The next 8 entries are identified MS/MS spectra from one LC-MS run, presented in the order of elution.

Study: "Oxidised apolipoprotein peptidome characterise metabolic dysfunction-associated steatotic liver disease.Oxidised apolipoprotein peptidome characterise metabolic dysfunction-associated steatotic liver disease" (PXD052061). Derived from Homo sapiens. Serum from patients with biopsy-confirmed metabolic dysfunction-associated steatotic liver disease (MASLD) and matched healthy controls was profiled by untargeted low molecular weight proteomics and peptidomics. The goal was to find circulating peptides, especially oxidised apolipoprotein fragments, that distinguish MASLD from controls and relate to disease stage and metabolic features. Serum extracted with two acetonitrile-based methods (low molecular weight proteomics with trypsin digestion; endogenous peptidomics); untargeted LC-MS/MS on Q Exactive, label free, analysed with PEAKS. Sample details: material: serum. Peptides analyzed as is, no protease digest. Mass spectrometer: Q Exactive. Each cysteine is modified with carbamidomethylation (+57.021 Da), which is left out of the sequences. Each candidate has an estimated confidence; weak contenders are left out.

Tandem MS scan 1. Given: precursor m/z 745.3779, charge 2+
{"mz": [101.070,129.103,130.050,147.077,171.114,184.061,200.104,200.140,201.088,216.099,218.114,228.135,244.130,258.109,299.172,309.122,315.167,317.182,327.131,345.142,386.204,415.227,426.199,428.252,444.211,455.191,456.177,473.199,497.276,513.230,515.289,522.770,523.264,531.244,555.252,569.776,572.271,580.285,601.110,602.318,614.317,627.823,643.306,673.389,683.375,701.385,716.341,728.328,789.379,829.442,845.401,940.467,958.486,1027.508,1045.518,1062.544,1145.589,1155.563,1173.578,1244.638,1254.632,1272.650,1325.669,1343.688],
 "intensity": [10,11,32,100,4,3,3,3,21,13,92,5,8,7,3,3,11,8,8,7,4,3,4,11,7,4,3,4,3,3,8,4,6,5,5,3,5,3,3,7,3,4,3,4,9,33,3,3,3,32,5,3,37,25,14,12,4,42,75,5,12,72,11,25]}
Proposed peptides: {"KDALSSVQESQVAQ": 0.99}
Calculated mass: 1488.7420 Da
Identified fragments: y(1) at 147.077 | y(2) at 218.114 | b(11) at 1173.578 | b(12) at 1272.650 | b(11)-H2O at 1155.563 | b(9) at 958.486 | b(7) at 701.385 | b(8) at 829.442 | y(1)-NH3 at 130.050 | b(10)-H2O at 1027.508 | b(13) at 1343.688 | y(2)-NH3 at 201.088 | b(10) at 1045.518 | internal SQ at 216.099 | b(12)-H2O at 1254.632 | b(4) at 428.252 | b(3) at 315.167 | b(13)-H2O at 1325.669 | imm(Q) at 101.070 | b(7)-H2O at 683.375 | b(2) at 244.130 | b(5) at 515.289 | y(3) at 317.182 | internal QES-H2O at 327.131 | b(6) at 602.318 | internal SVQE at 444.211 | internal QE at 258.109 | internal QES at 345.142 | b(10) 2+ at 523.264 | internal VQ at 228.135 | internal QESQ at 473.199 | internal VA at 171.114 | internal SQVA at 386.204 | a(7) at 673.389 | a(11) at 1145.589 | b(12)-H2O 2+ at 627.823 | b(9)-H2O at 940.467 | y(7) at 789.379 | y(6)-H2O at 643.306 | b(5)-H2O at 497.276 | b(8) 2+ at 415.227 | y(3)-H2O at 299.172 | internal VQ-CO at 200.140 | y(2)-H2O at 200.104

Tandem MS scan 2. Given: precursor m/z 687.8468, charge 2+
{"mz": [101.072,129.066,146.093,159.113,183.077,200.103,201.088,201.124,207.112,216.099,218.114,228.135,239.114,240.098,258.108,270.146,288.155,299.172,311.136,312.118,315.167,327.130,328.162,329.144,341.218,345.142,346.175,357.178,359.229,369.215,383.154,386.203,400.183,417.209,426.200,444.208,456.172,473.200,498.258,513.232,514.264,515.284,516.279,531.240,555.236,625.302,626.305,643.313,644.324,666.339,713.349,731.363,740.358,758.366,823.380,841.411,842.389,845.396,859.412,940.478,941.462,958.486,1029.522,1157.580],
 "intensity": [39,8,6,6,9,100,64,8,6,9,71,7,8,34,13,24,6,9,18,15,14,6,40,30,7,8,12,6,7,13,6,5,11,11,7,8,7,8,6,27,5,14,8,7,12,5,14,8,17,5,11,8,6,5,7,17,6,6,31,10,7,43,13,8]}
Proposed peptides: {"LSSVQESQVAQQA": 0.99}
Calculated mass: 1373.6787 Da
Identified fragments: y(2)-H2O at 200.103 | y(2) at 218.114 | y(2)-NH3 at 201.088 | b(9) at 958.486 | y(3)-H2O at 328.162 | imm(Q) at 101.072 | internal QE-H2O at 240.098 | b(8) at 859.412 | y(3)-NH3 at 329.144 | b(3)-H2O at 270.146 | b(6) at 644.324 | b(8)-H2O at 841.411 | b(5) at 515.284 | internal SVQ at 315.167 | b(10) at 1029.522 | b(4)-H2O at 369.215 | internal QE at 258.108 | y(3) at 346.175 | y(4)-NH3 at 400.183 | y(4) at 417.209 | b(7)-H2O at 713.349 | b(9)-H2O at 940.478 | internal SQ at 216.099 | internal QVA at 299.172 | b(7) at 731.363 | internal SVQE at 444.208 | y(5) at 516.279 | internal QES at 345.142 | internal QESQ at 473.200 | b(11) at 1157.580 | b(2) at 201.124 | b(9)-NH3 at 941.462 | internal VQ at 228.135 | internal VQE at 357.178 | b(8)-NH3 at 842.389 | b(5)-NH3 at 498.258 | b(3) at 288.155 | internal QES-H2O at 327.130 | internal SQVA at 386.203

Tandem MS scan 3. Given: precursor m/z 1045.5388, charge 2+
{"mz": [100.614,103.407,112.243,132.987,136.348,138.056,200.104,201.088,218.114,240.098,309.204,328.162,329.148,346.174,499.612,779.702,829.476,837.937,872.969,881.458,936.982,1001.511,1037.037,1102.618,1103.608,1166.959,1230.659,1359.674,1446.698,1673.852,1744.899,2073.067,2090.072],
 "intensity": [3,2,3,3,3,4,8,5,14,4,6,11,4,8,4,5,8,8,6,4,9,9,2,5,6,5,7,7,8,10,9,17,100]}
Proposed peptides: {"TKTAKDALSSVQESQVAQQA": 0.90}
Calculated mass: 2089.0651 Da
Identified fragments: prec at 2090.072 | y(2) at 218.114 | y(3)-H2O at 328.162 | b(16) at 1673.852 | b(17) at 1744.899 | b(18) 2+ at 936.982 | y(3) at 346.174 | y(2)-H2O at 200.104 | b(8) at 829.476 | b(12) at 1230.659 | b(17) 2+ at 872.969 | b(11) at 1102.618 | y(2)-NH3 at 201.088 | y(3)-NH3 at 329.148 | prec-NH3 2+ at 1037.037

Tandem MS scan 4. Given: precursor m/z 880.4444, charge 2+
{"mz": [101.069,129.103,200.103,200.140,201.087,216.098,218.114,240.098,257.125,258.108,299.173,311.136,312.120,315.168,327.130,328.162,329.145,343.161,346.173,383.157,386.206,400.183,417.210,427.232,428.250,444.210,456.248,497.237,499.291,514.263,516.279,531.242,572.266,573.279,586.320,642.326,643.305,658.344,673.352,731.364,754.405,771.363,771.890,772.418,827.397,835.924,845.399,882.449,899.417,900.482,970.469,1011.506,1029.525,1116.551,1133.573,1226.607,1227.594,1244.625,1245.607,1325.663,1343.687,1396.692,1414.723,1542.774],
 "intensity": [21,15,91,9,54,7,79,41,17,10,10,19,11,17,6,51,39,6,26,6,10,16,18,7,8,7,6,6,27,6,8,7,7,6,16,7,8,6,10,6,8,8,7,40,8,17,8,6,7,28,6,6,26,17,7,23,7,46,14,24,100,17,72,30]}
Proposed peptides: {"AKDALSSVQESQVAQQA": 0.99}
Calculated mass: 1758.8748 Da
Identified fragments: b(13) at 1343.687 | y(2)-H2O at 200.103 | y(2) at 218.114 | b(14) at 1414.723 | y(2)-NH3 at 201.087 | y(3)-H2O at 328.162 | b(12) at 1244.625 | internal QE-H2O at 240.098 | b(8) at 772.418 | y(3)-NH3 at 329.145 | b(15) at 1542.774 | b(9) at 900.482 | b(5) at 499.291 | b(10) at 1029.525 | y(3) at 346.173 | b(13)-H2O at 1325.663 | b(12)-H2O at 1226.607 | y(4) at 417.210 | internal QQ at 257.125 | b(16) 2+ at 835.924 | b(11) at 1116.551 | b(3) at 315.168 | y(4)-NH3 at 400.183 | b(6) at 586.320 | b(7) at 673.352 | b(4) at 386.206 | internal QVA at 299.173 | internal QE at 258.108 | b(2) at 200.140 | y(5) at 516.279 | internal KDAL at 428.250 | b(8)-H2O at 754.405 | b(12)-NH3 at 1227.594 | internal SQ at 216.098 | internal SVQE at 444.210 | b(15) 2+ at 771.890 | internal QVAQ at 427.232 | b(10)-H2O at 1011.506 | y(7) at 731.364 | y(9)-H2O at 970.469

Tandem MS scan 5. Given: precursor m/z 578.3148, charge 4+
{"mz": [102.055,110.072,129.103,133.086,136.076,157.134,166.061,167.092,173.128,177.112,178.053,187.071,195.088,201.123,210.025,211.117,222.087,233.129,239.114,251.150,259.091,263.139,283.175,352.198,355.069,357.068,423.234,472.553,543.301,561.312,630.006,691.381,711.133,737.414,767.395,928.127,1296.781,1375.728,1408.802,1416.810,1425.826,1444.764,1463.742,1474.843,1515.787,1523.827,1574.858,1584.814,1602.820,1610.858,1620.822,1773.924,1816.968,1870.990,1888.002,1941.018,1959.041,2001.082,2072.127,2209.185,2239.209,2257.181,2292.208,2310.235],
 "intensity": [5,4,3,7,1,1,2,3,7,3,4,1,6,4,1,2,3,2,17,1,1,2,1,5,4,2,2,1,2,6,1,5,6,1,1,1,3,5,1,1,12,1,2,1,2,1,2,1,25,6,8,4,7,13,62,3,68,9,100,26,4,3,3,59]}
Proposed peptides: {"THLAPYSDELRQRLAARLEA": 0.90}
Calculated mass: 2309.2240 Da
Identified fragments: y(18) at 2072.127 | y(17) at 1959.041 | y(16) at 1888.002 | prec at 2310.235 | y(19) at 2209.185 | b(2) at 239.114 | y(16)-NH3 at 1870.990 | y(12) at 1425.826 | y(14)-NH3 at 1610.858 | b(3) at 352.198 | imm(E) at 102.055 | y(18) 3+ at 691.381 | imm(H) at 110.072 | y(15)-NH3 at 1773.924 | y(11) at 1296.781 | y(17)-H2O at 1941.018 | b(4) at 423.234 | a(2) at 211.117 | y(14) 3+ at 543.301 | y(13)-NH3 at 1523.827 | imm(Y) at 136.076 | y(16) 3+ at 630.006 | y(12)-NH3 at 1408.802 | internal HL at 251.150

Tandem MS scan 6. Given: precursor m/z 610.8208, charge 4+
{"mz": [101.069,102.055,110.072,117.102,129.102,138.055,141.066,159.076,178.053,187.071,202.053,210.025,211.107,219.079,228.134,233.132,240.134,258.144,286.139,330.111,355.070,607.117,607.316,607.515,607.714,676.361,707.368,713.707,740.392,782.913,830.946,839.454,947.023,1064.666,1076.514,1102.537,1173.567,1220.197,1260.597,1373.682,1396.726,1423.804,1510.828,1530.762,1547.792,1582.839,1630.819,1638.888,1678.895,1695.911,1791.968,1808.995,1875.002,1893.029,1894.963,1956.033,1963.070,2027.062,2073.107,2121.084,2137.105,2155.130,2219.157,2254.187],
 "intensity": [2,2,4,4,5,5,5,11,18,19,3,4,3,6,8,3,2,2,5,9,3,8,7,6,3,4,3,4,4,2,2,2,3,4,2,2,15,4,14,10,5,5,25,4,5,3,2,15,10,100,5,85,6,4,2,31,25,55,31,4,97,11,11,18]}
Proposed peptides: {"GEVQAM(+15.99)LGQSTEELRVRLASHL": 0.90}
Calculated mass: 2439.2540 Da
Identified fragments: y(15) at 1695.911 | y(19)-H2O at 2137.105 | y(16) at 1808.995 | y(18) at 2027.062 | y(17) at 1956.033 | y(13) at 1510.828 | y(18)-CH4SO at 1963.070 | b(2) at 187.071 | y(20) at 2254.187 | y(14) at 1638.888 | y(19) at 2155.130 | a(2) at 159.076 | y(15)-NH3 at 1678.895 | internal VQ at 228.134 | internal AM(+15.99) at 219.079 | y(16)-NH3 at 1791.968 | b(3) at 286.139 | y(12) at 1423.804 | y(18) 3+ at 676.361 | imm(H) at 110.072 | y(9) at 1064.666 | imm(E) at 102.055 | y(15)-H2O 2+ at 839.454 | a(3) at 258.144

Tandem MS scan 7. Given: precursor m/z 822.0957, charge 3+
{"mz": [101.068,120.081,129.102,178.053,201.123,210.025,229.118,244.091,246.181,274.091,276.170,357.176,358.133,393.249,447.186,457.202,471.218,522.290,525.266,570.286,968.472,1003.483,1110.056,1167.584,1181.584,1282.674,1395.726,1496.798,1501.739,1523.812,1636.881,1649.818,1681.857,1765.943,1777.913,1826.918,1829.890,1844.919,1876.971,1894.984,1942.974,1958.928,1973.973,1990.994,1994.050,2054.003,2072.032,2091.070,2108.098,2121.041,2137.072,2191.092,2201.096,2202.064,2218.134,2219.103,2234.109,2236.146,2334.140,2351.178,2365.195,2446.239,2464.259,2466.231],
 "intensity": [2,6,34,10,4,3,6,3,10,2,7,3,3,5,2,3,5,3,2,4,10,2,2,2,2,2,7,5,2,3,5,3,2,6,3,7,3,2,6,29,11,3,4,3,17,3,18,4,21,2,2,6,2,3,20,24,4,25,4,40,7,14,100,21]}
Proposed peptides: {"IDQNVEELKGRLTPYADEFKV": 0.99}
Calculated mass: 2463.2646 Da
Identified fragments: prec at 2464.259 | y(20) at 2351.178 | y(16) at 1894.984 | y(19) at 2236.146 | b(19) at 2219.103 | y(18) at 2108.098 | y(19)-H2O at 2218.134 | b(18) at 2072.032 | y(17) at 1994.050 | b(17) at 1942.974 | y(2) at 246.181 | y(8) at 968.472 | internal FK at 276.170 | y(12) at 1395.726 | imm(F) at 120.081 | b(2) at 229.118 | y(15) at 1765.943 | y(16)-H2O at 1876.971 | a(19) at 2191.092 | b(13) at 1496.798 | y(3) at 393.249 | b(4) at 471.218 | y(18)-NH3 at 2091.070 | a(2) at 201.123 | y(20)-NH3 at 2334.140 | b(5) at 570.286 | b(3) at 357.176 | y(13) at 1523.812 | b(18)-H2O at 2054.003 | y(4) at 522.290 | internal DQ at 244.091 | internal DQN at 358.133 | b(19)-NH3 at 2202.064 | internal DQNV at 457.202 | b(11) at 1282.674 | internal PYAD at 447.186 | b(19) 2+ at 1110.056 | y(20)-NH3 2+ at 1167.584 | b(19)-H2O at 2201.096

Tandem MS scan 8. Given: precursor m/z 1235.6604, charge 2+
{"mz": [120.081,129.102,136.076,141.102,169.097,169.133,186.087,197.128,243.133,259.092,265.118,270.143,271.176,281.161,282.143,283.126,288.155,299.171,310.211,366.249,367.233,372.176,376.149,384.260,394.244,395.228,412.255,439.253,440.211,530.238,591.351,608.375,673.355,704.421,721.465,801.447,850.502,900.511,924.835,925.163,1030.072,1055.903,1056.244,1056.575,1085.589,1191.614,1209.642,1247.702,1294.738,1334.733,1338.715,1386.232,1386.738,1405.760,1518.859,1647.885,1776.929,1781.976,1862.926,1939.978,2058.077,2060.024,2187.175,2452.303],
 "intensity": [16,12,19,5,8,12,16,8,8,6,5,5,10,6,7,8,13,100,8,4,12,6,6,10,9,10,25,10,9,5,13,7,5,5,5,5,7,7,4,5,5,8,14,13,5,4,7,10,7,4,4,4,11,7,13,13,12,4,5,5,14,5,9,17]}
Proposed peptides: {"QGLLPVLESFKVSFLSALEEYT": 0.90}
Calculated mass: 2469.3043 Da
Identified fragments: b(3) at 299.171 | b(4) at 412.255 | imm(Y) at 136.076 | b(2) at 186.087 | imm(F) at 120.081 | b(6)-NH3 at 591.351 | internal PV-CO at 169.133 | a(3) at 271.176 | a(4) at 384.260 | internal PVLE at 439.253 | b(4)-NH3 at 395.228 | b(4)-H2O at 394.244 | y(2) at 283.126 | internal LPV at 310.211 | internal PV at 197.128 | internal LE at 243.133 | b(3)-NH3 at 282.143 | b(17)-NH3 2+ at 900.511 | b(6) at 608.375 | b(8) at 850.502 | b(12)-NH3 at 1294.738 | internal EE at 259.092 | internal LEE at 372.176 | b(3)-H2O at 281.161 | b(19) 2+ at 1030.072 | b(7) at 721.465 | y(16) at 1862.926 | b(20)-H2O 2+ at 1085.589 | y(2)-H2O at 265.118 | b(7)-NH3 at 704.421 | internal PVLESF at 673.355